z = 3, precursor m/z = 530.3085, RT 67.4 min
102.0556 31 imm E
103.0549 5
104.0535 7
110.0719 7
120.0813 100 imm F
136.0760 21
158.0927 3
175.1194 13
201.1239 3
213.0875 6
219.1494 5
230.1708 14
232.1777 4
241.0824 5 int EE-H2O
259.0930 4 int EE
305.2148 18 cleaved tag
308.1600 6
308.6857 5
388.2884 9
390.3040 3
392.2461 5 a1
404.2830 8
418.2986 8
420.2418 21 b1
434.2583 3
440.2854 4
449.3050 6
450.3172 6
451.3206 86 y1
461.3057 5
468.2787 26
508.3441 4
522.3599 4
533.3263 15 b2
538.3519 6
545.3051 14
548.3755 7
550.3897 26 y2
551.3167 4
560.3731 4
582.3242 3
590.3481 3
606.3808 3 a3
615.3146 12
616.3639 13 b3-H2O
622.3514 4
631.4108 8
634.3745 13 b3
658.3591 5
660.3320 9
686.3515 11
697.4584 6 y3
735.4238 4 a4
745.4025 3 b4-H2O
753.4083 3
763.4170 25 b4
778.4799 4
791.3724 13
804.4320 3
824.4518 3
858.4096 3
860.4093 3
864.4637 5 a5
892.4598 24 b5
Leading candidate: (tmtpro)-DLTEEFVK(tmtpro)
Reliability: very strong
Modified residues: a TMTpro tag on the N-terminus and a TMTpro tag on K8
Formula: C60[13C]14H119N11[15N]4O22
Calculated mass: 1587.9005 Da
Precursor mass error: +2.0 ppm
Another precursor seems to contribute: (tmtpro)-YM(ox)ALMDLQER (3+), giving 175.1194 = y1, 545.3051 = y4, 615.3146 = b2, 660.3320 = y5, 686.3515 = b3, 791.3724 = y6

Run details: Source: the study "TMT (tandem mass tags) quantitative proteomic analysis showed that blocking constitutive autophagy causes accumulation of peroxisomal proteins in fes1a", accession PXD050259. Sample source (organism): Arabidopsis thaliana. Sample details: material: seedlings; medium: MS solid medium. The peptides come from proteins digested with trypsin. Instrument: Q Exactive HF; fragmentation: HCD.